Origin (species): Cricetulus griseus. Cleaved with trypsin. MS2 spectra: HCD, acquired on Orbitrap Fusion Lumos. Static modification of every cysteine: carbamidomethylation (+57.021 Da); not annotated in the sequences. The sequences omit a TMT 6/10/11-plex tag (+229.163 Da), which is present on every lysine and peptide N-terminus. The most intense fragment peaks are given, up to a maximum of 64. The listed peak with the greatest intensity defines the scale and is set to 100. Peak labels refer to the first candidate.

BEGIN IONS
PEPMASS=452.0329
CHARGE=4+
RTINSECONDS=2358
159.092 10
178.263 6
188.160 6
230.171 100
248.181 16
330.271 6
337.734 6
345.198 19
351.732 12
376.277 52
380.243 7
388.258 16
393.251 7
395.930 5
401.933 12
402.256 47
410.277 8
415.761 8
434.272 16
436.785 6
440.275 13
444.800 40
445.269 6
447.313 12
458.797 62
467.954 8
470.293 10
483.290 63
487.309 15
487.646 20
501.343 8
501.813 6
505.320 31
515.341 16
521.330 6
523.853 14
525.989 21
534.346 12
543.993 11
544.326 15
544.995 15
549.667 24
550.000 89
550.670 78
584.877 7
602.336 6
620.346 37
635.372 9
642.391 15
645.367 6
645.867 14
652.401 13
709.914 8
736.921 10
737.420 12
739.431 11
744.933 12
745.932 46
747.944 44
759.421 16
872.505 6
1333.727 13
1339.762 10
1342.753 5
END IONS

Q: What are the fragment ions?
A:
ion	m/z
y1 +K	376.277
y2 +E	505.320
y3 +D	620.346
y5²⁺ +LR	445.269
y6²⁺ +L	501.813
y8³⁺ +KT	487.646
b1 +D	345.198
b2²⁺ +K	351.732
b3²⁺ +T	402.256
b4²⁺ +L	458.797
b5²⁺ +L	515.341
b6³⁺ +R	395.930
b7³⁺ +D	434.272
y2-H2O	487.309
y3-H2O	602.336
y4-NH3	759.421
y5-NH3	872.505
b3-H2O²⁺	393.251
b6-NH3²⁺	584.877
b7-NH3²⁺	642.391
whole tag	230.171

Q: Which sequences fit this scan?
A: {"DKTLLRDEK": 0.99}

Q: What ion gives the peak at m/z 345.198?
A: The ion b1 gives the peak at m/z 345.198; it corresponds to the first residue (D), charge 1+.

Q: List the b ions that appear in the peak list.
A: b1, b2, b3, b4, b5, b6 and b7.

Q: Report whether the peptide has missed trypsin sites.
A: Missed cleavage count: 2; located after K2 and R6.

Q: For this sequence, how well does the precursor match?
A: The computed m/z is 452.0329; the error is therefore -0.1 ppm.